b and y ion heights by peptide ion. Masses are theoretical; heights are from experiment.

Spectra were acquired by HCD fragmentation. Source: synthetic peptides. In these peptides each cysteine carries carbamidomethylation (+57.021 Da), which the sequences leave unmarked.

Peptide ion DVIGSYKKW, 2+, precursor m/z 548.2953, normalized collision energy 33
205.0972	14	y1
215.1026	89	b2
328.1867	7	b3
333.1921	32	y2
356.1949	5	y5 2+
384.7056	17	y6 2+
385.2082	9	b4
441.2476	61	y7 2+
461.2871	17	y3
472.2402	2	b5
490.7818	5	y8 2+
624.3504	8	y4
711.3824	17	y5
768.4039	100	y6
881.4880	56	y7
891.4935	7	b8

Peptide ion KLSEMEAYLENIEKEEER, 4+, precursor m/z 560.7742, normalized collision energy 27
175.1190	5	y1
242.1863	1	b2
304.1616	7	y2
345.6745	3	y5 2+
359.6756	6	b6 2+
395.1942	4	b7 2+
410.1958	2	y6 2+
430.2175	8	y10 3+
433.2041	3	y3
458.2609	18	b4
466.7378	3	y7 2+
484.5719	14	y11 3+
523.7593	16	y8 2+
562.2467	5	y4
588.2806	58	y9 2+
589.3014	33	b5
644.8226	100	y10 2+
690.3417	7	y5
718.3440	34	b6
726.3542	75	y11 2+
761.8728	43	y12 2+
789.3811	34	b7
819.3843	8	y6
826.3941	12	y13 2+
932.4683	2	y7
952.4445	11	b8
1046.5112	3	y8

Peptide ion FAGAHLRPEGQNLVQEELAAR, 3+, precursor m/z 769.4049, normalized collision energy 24
175.1190	7	y1
219.1128	7	b2
246.1561	4	y2
276.1343	12	b3
317.1932	6	y3
347.1714	6	b4
377.2114	3	b7 2+
408.7141	6	y7 2+
425.7378	1	b8 2+
430.2773	8	y4
458.2484	5	y8 2+
484.2303	9	b5
490.2591	7	b9 2+
518.7698	1	b10 2+
559.3198	13	y5
582.7991	11	b11 2+
597.3143	9	b6
639.8206	38	b12 2+
688.3624	27	y6
696.3625	100	b13 2+
745.8968	76	b14 2+
753.4155	11	b7
777.3995	17	y14 2+
809.9261	22	b15 2+
816.4210	70	y7
855.4501	17	y15 2+
874.4474	10	b16 2+
911.9921	28	y16 2+
915.4894	44	y8
938.9686	6	b17 2+
980.5216	36	y17 2+
995.5107	4	b18 2+
1016.0402	4	y18 2+
1028.5735	6	y9
1031.0293	4	b19 2+
1036.5323	3	b10
1044.5509	26	y19 2+
1066.5479	3	b20 2+
1080.0695	3	y20 2+
1142.6165	4	y10
1164.5908	2	b11
1278.6338	2	b12
1327.6964	2	y12
1391.7179	4	b13
1490.7863	3	b14

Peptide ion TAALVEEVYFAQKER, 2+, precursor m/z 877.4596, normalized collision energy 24
173.0921	17	b2
175.1190	17	y1
244.1292	58	b3
357.2133	50	b4
432.2565	8	y3
456.2816	33	b5
560.3151	17	y4
585.3243	8	b6
631.3522	17	y5
699.3566	17	y11 2+
714.3668	17	b7
755.8986	33	y12 2+
778.4206	42	y6
791.4172	42	y13 2+
813.4352	25	b8
941.4839	75	y7
1040.5524	33	y8
1169.5950	33	y9
1298.6376	100	y10
1397.7059	42	y11